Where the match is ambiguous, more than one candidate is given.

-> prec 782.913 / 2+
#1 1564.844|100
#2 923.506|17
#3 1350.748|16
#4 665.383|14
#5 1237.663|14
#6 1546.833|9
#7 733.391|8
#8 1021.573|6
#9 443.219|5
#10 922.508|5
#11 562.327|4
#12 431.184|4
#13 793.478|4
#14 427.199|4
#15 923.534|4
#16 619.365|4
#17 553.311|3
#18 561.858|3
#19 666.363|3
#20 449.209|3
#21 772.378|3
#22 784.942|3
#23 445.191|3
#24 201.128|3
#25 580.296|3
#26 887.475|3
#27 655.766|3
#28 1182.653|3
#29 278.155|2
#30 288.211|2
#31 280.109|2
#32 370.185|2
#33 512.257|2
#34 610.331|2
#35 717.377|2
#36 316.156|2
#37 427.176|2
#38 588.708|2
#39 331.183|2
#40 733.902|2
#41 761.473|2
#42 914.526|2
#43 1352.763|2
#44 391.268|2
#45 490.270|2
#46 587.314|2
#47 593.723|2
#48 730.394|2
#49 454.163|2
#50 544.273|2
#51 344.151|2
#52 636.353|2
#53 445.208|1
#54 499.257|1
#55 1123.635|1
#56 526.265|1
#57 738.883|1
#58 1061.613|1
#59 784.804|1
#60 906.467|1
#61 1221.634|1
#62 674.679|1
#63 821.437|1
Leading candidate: VDIDTVEKFETLR
ID confidence: 99%
Modifications: none; Molecular formula: C69H113N17O24; Monoisotopic mass: 1563.8144 Da; Explained intensity: 61%; Bond coverage: 9 of 12; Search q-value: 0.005; Precursor neutral mass: 1563.811 Da; Order taken from the database: F9-T11, L12-R13
Labelled peaks: 1564.844 (p), 1350.748 (y11), 665.383 (y5), 1237.663 (y10), 733.391 (y12²⁺), 1021.573 (y8), 443.219 (b4), 922.508 (y7), 793.478 (y6), 553.311 (y9-NH3²⁺), 772.378 (b7), 580.296 (b10-NH3²⁺), 288.211 (y2), 610.331 (y10-H2O²⁺), 544.273 (b5), 526.265 (b5-H2O)

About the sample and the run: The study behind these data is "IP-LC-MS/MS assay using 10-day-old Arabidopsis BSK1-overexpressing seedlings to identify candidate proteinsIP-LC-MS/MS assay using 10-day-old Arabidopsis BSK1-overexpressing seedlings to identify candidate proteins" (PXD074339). The biological source of the sample is Arabidopsis thaliana. Sample details: material: seedlings; time: 10 days; extract: anti-GFP immunoprecipitation. Proteolysis was carried out with trypsin. For these measurements the instrument was timsTOF Pro and fragmentation was done by CID.